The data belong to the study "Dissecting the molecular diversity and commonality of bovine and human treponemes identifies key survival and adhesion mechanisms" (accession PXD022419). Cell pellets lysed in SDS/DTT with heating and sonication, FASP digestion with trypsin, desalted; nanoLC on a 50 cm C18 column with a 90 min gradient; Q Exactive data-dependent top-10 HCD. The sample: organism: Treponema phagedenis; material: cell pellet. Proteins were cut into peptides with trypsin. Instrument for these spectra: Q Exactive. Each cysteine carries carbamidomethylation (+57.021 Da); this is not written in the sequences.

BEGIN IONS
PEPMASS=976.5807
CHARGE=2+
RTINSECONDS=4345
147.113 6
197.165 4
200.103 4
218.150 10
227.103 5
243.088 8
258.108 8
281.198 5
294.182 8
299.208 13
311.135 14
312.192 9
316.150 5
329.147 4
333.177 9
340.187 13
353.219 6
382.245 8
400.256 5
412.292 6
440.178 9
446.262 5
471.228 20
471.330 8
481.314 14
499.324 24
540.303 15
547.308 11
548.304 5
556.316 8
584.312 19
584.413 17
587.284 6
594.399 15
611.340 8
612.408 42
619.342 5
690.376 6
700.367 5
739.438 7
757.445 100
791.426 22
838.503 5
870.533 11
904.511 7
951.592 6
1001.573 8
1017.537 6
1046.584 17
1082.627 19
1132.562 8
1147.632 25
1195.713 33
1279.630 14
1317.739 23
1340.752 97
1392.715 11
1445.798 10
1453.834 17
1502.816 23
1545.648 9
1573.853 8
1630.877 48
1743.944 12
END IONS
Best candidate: KGITVLPEIMIPLTIDAK
Posterior probability: 0.99
Calculated mass: 1951.1428 Da
Bonds covered: 13 of 17
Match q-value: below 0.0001
Protein: Pyruvate, phosphate dikinase (ppdK, A0A0B7GVS2)
Protein positions: 712-729
Residues the ladder does not order: K1-I3, P7-E8, P12-L13
Ion assignments: 147.11 -> y1+, 218.15 -> y2+, 333.18 -> y3+, 446.26 -> y4+, 547.31 -> y5+, 757.45 -> y7+, 870.53 -> y8+, 1001.57 -> y9+, 1340.75 -> y12+, 1453.83 -> y13+, 299.21 -> b3+, 400.26 -> b4+, 499.32 -> b5+, 612.41 -> b6+, 838.50 -> b8+, 951.59 -> b9+, 1082.63 -> b10+, 1195.71 -> b11+, 316.15 -> y3-NH3+, 739.44 -> y7-H2O+, 281.20 -> b3-H2O+, 382.25 -> b4-H2O+, 481.31 -> b5-H2O+, 594.40 -> b6-H2O+, 471.33 -> a5+, 584.41 -> a6+, 227.10 -> internal-PE, 294.18 -> internal-PLT-H2O, 312.19 -> internal-PLT, 340.19 -> internal-LPE, 471.23 -> internal-PEIM, 540.30 -> internal-PLTID, 584.31 -> internal-PEIMI, 611.34 -> internal-PLTIDA
Probably mixed in: EAQELTTDVVVIGAGGAGLTAAITAASEGKK/3 at m/z 976.86, with 329.15 -> b3+, 548.30 -> y5+, 619.34 -> y6+, 690.38 -> y7+, 791.43 -> y8+, 904.51 -> y9+, 1046.58 -> y11+, 1147.63 -> y12+, 1317.74 -> y14+, 1445.80 -> y16+, 1502.82 -> y17+, 1573.85 -> y18+, 1630.88 -> y19+